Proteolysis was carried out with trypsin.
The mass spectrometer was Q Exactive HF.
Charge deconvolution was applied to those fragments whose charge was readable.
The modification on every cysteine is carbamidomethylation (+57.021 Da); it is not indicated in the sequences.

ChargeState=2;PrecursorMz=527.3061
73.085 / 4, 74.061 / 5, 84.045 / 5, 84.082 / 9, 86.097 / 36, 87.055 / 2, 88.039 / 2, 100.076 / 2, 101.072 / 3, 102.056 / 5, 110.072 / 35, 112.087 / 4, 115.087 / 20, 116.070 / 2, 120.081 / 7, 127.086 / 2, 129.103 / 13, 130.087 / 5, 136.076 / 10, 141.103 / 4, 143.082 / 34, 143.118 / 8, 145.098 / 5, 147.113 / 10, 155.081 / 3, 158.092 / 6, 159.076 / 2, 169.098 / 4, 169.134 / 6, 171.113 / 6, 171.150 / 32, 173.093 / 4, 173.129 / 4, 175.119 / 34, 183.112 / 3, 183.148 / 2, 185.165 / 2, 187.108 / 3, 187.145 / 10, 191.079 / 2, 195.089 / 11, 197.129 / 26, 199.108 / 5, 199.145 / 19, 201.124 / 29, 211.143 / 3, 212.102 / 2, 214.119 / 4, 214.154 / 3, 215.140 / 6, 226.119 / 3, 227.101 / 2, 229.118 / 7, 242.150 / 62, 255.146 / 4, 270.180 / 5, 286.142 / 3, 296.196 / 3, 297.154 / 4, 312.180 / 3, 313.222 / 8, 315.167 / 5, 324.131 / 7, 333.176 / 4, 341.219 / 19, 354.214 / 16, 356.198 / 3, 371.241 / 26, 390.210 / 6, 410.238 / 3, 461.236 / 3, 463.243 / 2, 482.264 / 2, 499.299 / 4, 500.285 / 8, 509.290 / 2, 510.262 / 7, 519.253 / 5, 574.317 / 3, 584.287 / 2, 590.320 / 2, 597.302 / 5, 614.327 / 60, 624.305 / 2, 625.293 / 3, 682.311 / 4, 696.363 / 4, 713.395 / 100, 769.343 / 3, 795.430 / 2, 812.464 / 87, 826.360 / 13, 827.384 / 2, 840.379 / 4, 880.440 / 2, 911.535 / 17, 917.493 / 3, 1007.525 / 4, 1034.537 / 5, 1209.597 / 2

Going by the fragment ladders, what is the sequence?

Taking the precursor at m/z 527.3061 with its charge of 2+, we get a neutral mass of 1052.598 Da.

y ladder as read from the C-terminus, with water plus a proton (19.018) as the base:
y1 175.119: +156.101 = R
y3 371.241: +196.122 = a gap, perhaps P + V
y4 500.285: +129.044 = E
y5 614.327: +114.042 = N
y6 713.395: +99.068 = V
y7 812.464: +99.069 = V
y8 911.535: +99.071 = V
Remaining mass between the last y ion and MH+: 142.07 = possibly A + A

b series, read from the N-terminus, starting from a proton (1.007):
b2 143.082: +142.075 = possibly A + A
b3 242.150: +99.068 = V
b4 341.219: +99.069 = V

From these steps alone: {142.075}VVVNE{196.122}R.

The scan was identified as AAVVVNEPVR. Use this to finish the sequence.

The gap of 142.075 is AA, calculated 142.074.
The gap of 196.122 is PV, calculated 196.121.
Calculated mass 1052.598 Da; observed 1052.598 Da.

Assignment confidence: firm
Peaks accounted for: 84.045 (immonium E-H2O); 87.055 (immonium N); 102.056 (immonium E); 112.087 (immonium R-NH3); 115.087 (a2); 143.082 (b2); 143.118 (internal-AV-CO); 158.092 (y1-NH3); 169.134 (internal-PV-CO); 171.113 (internal-AV); 171.150 (internal-VV-CO); 175.119 (y1); 197.129 (internal-PV); 199.108 (internal-EP-CO); 199.145 (internal-VV); 214.119 (internal-VN); 214.154 (a3); 227.101 (internal-EP); 242.150 (b3); 270.180 (internal-AVV); 313.222 (a4); 341.219 (b4); 354.214 (y3-NH3); 371.241 (y3); 500.285 (y4); 597.302 (y5-NH3); 614.327 (y5); 696.363 (y6-NH3); 713.395 (y6); 795.430 (y7-NH3); 812.464 (y7); 911.535 (y8)